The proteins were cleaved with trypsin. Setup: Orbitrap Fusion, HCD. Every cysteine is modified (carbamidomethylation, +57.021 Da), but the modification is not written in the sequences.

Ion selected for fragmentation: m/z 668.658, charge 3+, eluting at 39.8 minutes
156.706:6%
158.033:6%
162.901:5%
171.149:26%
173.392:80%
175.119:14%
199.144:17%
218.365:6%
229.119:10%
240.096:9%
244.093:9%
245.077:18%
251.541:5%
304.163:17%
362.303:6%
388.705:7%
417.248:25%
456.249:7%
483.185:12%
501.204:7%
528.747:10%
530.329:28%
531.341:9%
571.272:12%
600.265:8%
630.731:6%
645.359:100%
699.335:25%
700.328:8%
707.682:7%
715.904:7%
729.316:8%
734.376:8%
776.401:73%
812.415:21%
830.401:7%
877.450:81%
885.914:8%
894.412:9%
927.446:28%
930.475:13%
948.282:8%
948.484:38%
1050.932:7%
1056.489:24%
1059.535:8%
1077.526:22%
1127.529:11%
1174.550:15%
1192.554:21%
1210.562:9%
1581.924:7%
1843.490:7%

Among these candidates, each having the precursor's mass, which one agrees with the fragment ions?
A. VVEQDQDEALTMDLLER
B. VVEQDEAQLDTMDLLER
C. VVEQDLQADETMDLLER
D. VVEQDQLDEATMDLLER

D - VVEQDQLDEATMDLLER.

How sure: 99%
Annotated peaks: a2 (171.149); y1 (175.119); b2 (199.144); int(VE) (229.119); int(QD) (244.093); int(DE) (245.077); y2 (304.163); y6^2 (388.705); y3 (417.248); b4 (456.249); y4 (530.329); b5 (571.272); y5 (645.359); b6 (699.335); y6 (776.401); b7 (812.415); y7 (877.450); y15-H2O^2 (894.412); b8 (927.446); y8-H2O (930.475); y8 (948.484); b9 (1056.489); y9 (1077.526); b10 (1127.529); y10-H2O (1174.550); y10 (1192.554); b11-H2O (1210.562)